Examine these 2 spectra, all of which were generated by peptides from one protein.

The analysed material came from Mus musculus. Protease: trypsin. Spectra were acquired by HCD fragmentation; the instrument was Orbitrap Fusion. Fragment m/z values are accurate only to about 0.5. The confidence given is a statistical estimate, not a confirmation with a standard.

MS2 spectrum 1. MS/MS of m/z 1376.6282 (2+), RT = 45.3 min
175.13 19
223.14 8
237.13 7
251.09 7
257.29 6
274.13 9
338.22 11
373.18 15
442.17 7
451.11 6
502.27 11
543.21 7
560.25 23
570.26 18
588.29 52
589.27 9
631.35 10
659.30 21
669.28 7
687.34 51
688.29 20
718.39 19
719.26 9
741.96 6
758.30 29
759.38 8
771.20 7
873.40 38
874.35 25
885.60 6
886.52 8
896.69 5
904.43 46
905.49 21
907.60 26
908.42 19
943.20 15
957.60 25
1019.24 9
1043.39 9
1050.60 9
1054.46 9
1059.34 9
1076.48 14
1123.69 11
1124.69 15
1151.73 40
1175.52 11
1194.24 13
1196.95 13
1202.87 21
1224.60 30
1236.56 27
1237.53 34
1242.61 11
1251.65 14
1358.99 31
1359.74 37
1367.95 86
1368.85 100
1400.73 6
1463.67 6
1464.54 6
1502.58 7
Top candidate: SYVTHVADSTNNNLGCGDSVSEEVVR
Confidence: firm
Fragment assignments:
y(1): 175.13
a(2): 223.14
b(2): 251.09
y(2)-NH3: 257.29
y(2): 274.13
y(3): 373.18
b(4): 451.11
y(4): 502.27
a(5): 560.25
b(5)-H2O: 570.26
b(5): 588.29
b(5) M+1: 589.27
y(5): 631.35
a(6): 659.30
b(6)-H2O: 669.28
b(6): 687.34
b(6) M+1: 688.29
y(6): 718.39
y(6) M+1: 719.26
b(7): 758.30
b(7) M+1: 759.38
b(8): 873.40
b(8) M+1: 874.35
y(8)-H2O: 886.52
y(8): 904.43
y(8) M+1: 905.49
b(10)-H2O: 1043.39
y(10): 1076.48
y(22)++: 1151.73
b(11): 1175.52
y(12): 1236.56
y(24)-H2O++: 1242.61
y(24)++: 1251.65
precursor-H2O++: 1367.95
y(14): 1463.67
y(14) M+1: 1464.54

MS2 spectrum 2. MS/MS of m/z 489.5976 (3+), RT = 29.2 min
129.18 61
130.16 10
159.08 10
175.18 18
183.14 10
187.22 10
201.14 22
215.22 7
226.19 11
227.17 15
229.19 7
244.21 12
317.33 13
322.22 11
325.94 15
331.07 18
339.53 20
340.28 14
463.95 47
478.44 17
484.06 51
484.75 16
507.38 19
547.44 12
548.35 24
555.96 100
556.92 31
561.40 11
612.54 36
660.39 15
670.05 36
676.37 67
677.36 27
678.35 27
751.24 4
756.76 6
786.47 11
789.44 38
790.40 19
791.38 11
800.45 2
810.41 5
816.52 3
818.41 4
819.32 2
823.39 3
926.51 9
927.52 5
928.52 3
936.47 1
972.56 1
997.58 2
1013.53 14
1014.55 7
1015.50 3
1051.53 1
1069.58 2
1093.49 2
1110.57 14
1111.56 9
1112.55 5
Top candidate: KDLPSHIQEMLR
Confidence: firm
Fragment assignments:
y(1): 175.18
b(2)-H2O: 226.19
b(2)-NH3 or b(6)+++: 227.17
b(2): 244.21
b(6)++: 339.53
y(7)++: 463.95
y(8)++: 507.38
y(4): 548.35
y(9)++: 555.96
y(10)++: 612.54
b(6)-H2O: 660.39
y(11)++: 670.05
y(5): 676.37
y(5) M+1: 677.36
y(6): 789.44
y(6) M+1: 790.40
y(7): 926.51
y(7) M+1: 927.52
y(8): 1013.53
y(8) M+1: 1014.55
y(9): 1110.57
y(9) M+1: 1111.56

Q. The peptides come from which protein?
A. Probable helicase senataxin (Setx, A2AKX3).